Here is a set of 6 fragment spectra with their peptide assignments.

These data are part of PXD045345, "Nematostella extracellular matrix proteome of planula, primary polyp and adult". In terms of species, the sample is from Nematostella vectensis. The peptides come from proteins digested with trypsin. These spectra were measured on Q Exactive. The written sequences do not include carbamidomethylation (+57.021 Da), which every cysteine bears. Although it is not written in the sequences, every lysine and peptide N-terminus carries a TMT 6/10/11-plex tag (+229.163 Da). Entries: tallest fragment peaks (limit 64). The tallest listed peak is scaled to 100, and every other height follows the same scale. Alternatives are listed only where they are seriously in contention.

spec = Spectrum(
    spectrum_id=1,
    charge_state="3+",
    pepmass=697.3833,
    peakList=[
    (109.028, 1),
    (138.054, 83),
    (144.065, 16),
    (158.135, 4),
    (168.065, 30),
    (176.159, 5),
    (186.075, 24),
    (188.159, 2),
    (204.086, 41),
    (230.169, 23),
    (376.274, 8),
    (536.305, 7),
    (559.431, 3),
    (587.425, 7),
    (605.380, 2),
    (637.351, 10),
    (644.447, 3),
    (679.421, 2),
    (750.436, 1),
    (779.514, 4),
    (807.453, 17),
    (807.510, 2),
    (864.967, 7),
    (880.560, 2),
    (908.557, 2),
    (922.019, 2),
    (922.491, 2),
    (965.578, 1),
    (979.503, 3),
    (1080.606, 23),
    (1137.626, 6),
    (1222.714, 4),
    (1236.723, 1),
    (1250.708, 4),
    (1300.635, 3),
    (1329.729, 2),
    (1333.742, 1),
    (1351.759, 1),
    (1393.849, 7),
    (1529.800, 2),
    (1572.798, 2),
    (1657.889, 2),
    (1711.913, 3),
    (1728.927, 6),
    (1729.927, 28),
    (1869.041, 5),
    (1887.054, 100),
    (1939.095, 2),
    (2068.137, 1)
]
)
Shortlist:
* KGYTGDGITCK, carrying O-linked sugar of composition HexNAc1 (+203.079 Da) at an undetermined site [fairly high]
Matched peaks: 138.054 is oxonium HexNAc fragment, 144.065 is oxonium HexNAc fragment, 168.065 is oxonium HexNAc-2H2O, 186.075 is oxonium HexNAc-H2O, 204.086 is oxonium HexNAc, 230.169 is whole tag, 376.274 is y1, 536.305 is y2, 559.431 is a1, 587.425 is b1, 637.351 is y3, 644.447 is b2, 750.436 is y4, 779.514 is a3, 807.453 is y5, 807.510 is b3, 880.560 is a4, 908.557 is b4, 922.491 is y6, 965.578 is b5, 979.503 is y7, 1080.606 is b6, 1137.626 is b7, 1222.714 is a8, 1250.708 is b8, 1300.635 is y10, 1333.742 is b9-H2O, 1351.759 is b9, 1887.054 is Y0

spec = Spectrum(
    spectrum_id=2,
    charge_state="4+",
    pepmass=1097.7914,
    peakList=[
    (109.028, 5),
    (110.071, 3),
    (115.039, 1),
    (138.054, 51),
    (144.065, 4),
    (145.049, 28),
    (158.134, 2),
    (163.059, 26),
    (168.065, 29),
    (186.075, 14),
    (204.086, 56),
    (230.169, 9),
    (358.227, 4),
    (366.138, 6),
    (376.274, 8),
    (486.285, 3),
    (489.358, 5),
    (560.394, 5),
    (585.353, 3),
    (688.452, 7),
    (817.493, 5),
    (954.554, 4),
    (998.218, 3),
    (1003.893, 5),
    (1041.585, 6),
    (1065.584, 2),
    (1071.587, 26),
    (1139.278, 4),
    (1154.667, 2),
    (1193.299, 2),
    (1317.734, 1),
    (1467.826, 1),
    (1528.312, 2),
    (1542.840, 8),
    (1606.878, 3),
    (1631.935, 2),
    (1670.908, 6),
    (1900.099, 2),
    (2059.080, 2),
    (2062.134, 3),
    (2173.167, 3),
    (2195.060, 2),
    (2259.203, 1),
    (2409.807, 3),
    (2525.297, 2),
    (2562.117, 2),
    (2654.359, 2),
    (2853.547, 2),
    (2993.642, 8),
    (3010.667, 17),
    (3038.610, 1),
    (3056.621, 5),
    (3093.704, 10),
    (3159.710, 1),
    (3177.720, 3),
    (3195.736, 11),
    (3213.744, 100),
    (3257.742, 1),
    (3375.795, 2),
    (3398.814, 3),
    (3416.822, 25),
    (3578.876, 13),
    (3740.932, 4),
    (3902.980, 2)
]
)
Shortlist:
* QQVN[+1378.4757]FTYKPQYISHEQALK [fairly high]
Mods: an N-glycan of composition HexNAc2Hex6 on N4 | Theoretical neutral mass: 4387.1449 Da | Share of listed intensity explained: 47%
Matched peaks: 110.071 is H immonium, 138.054 is oxonium HexNAc fragment, 144.065 is oxonium HexNAc fragment, 168.065 is oxonium HexNAc-2H2O, 186.075 is oxonium HexNAc-H2O, 204.086 is oxonium HexNAc, 230.169 is whole tag, 358.227 is b1, 366.138 is oxonium HexHexNAc, 376.274 is y1, 486.285 is b2, 489.358 is y2, 560.394 is y3, 585.353 is b3, 688.452 is y4, 817.493 is y5, 954.554 is y6, 1003.893 is Y0^3, 1041.585 is y7, 1071.587 is Y1^3, 1139.278 is Y2^3, 1154.667 is y8, 1193.299 is Y3^3, 1317.734 is y9, 1467.826 is b8, 1542.840 is y11, 1606.878 is Y1^2, 1900.099 is y12

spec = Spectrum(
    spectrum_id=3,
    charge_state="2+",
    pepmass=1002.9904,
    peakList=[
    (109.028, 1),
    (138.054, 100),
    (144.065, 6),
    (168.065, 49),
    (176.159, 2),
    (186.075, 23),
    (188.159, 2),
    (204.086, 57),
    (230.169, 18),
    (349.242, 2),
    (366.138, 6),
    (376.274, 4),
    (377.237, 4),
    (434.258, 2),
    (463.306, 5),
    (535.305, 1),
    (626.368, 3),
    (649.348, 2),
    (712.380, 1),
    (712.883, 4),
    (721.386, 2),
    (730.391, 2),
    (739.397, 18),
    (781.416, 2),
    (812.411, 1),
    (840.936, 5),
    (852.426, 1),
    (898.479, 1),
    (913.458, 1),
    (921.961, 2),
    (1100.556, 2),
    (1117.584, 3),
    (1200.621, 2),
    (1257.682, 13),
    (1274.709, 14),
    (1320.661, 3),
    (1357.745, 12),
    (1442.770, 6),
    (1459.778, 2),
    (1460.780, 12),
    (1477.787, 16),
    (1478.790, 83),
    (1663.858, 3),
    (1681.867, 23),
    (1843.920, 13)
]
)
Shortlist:
* FGTN[+730.2644]YSK [fairly high]
Mods: an N-glycan of composition HexNAc2Hex2 on N4 | Theoretical neutral mass: 2003.9716 Da | Share of listed intensity explained: 63%
Matched peaks: 138.054 is oxonium HexNAc fragment, 144.065 is oxonium HexNAc fragment, 168.065 is oxonium HexNAc-2H2O, 186.075 is oxonium HexNAc-H2O, 204.086 is oxonium HexNAc, 230.169 is whole tag, 349.242 is a1, 366.138 is oxonium HexHexNAc, 376.274 is y1, 377.237 is b1, 434.258 is b2, 463.306 is y2, 535.305 is b3, 626.368 is y3, 649.348 is b4, 739.397 is Y1^2, 812.411 is b5, 840.936 is Y2^2, 898.479 is y6, 921.961 is Y3^2, 1274.709 is Y0, 1477.787 is Y1

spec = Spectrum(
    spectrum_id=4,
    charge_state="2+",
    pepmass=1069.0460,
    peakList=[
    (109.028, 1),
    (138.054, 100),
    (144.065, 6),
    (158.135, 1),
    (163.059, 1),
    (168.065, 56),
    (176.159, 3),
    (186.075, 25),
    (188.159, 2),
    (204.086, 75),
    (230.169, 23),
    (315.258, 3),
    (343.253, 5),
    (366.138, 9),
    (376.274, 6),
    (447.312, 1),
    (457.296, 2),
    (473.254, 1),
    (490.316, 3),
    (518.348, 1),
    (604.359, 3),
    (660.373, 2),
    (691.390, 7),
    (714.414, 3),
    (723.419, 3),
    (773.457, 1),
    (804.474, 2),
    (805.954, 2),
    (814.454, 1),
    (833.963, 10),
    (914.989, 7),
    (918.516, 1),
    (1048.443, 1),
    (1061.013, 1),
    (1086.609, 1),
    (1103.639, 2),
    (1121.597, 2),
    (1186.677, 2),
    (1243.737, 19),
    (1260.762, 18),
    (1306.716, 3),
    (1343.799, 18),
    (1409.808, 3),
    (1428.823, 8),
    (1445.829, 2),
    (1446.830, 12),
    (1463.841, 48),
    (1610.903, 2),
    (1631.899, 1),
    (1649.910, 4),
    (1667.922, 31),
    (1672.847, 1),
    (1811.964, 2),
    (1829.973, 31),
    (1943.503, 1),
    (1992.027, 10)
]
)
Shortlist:
* LNLSNNK plus an N-glycan near 876 Da; its composition is open [fairly high]
Matched peaks: 138.054 is oxonium HexNAc fragment, 144.065 is oxonium HexNAc fragment, 168.065 is oxonium HexNAc-2H2O, 186.075 is oxonium HexNAc-H2O, 204.086 is oxonium HexNAc, 230.169 is whole tag, 315.258 is a1, 343.253 is b1, 366.138 is oxonium HexHexNAc, 376.274 is y1, 457.296 is b2, 490.316 is y2, 604.359 is y3, 691.390 is y4, 804.474 is y5, 833.963 is Y2^2, 914.989 is Y3^2, 918.516 is y6, 1260.762 is Y0, 1463.841 is Y1

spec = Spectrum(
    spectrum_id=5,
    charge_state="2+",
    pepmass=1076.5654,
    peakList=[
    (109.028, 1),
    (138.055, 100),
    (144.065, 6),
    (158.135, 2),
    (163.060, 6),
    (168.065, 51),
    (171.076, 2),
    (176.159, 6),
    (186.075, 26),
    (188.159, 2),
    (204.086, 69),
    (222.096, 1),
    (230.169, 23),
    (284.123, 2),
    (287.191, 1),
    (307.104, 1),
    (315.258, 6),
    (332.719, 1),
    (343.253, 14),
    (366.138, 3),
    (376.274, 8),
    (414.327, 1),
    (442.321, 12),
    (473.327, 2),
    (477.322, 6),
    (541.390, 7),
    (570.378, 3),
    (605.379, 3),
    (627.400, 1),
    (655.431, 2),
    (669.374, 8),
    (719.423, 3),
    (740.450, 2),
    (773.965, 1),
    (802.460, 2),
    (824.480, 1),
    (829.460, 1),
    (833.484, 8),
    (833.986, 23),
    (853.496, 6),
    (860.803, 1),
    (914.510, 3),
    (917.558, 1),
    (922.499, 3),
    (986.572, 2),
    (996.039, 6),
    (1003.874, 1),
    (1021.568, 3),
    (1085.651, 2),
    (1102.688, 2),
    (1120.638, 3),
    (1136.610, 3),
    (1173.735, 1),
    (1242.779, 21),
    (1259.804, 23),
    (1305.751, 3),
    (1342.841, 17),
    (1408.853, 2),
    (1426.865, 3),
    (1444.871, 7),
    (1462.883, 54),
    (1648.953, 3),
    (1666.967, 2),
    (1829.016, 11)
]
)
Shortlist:
* IVVN[+892.3172]QTK [fairly high]
Mods: an N-glycan of composition HexNAc2Hex3 on N4 | Theoretical neutral mass: 2151.1187 Da | Share of listed intensity explained: 71%
Matched peaks: 138.055 is oxonium HexNAc fragment, 144.065 is oxonium HexNAc fragment, 168.065 is oxonium HexNAc-2H2O, 186.075 is oxonium HexNAc-H2O, 204.086 is oxonium HexNAc, 230.169 is whole tag, 315.258 is a1, 343.253 is b1, 366.138 is oxonium HexHexNAc, 376.274 is y1, 414.327 is a2, 442.321 is b2, 477.322 is y2, 541.390 is b3, 605.379 is y3, 655.431 is b4, 719.423 is y4, 833.484 is Y2^2, 914.510 is Y3^2, 917.558 is y6, 1259.804 is Y0, 1462.883 is Y1

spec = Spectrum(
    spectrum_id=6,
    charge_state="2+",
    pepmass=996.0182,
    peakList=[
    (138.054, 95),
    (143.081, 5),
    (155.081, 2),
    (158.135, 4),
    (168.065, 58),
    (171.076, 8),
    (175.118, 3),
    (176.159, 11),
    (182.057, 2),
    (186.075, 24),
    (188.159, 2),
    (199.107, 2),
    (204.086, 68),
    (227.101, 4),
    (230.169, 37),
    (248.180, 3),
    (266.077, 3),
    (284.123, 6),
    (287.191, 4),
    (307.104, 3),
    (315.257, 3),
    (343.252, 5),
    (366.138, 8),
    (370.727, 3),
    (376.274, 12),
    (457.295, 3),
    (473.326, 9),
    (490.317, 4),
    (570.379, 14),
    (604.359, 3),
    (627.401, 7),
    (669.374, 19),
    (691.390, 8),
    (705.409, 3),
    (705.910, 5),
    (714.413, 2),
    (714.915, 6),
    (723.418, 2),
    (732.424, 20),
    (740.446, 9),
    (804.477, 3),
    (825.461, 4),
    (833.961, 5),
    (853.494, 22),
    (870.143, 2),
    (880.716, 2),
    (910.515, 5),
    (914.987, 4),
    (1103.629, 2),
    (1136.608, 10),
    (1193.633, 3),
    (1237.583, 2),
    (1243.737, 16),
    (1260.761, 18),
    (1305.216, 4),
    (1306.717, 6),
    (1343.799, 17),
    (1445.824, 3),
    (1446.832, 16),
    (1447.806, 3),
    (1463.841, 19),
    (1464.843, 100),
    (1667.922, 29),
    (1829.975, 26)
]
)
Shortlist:
* LN[+730.2644]LSNNK [fairly high]
Mods: an N-glycan of composition HexNAc2Hex2 on N2 | Theoretical neutral mass: 1990.0247 Da | Share of listed intensity explained: 51%
Matched peaks: 138.054 is oxonium HexNAc fragment, 168.065 is oxonium HexNAc-2H2O, 186.075 is oxonium HexNAc-H2O, 204.086 is oxonium HexNAc, 230.169 is whole tag, 315.257 is a1, 343.252 is b1, 366.138 is oxonium HexHexNAc, 376.274 is y1, 457.295 is b2, 490.317 is y2, 570.379 is b3, 604.359 is y3, 691.390 is y4, 732.424 is Y1^2, 804.477 is y5, 833.961 is Y2^2, 914.987 is Y3^2, 1260.761 is Y0, 1463.841 is Y1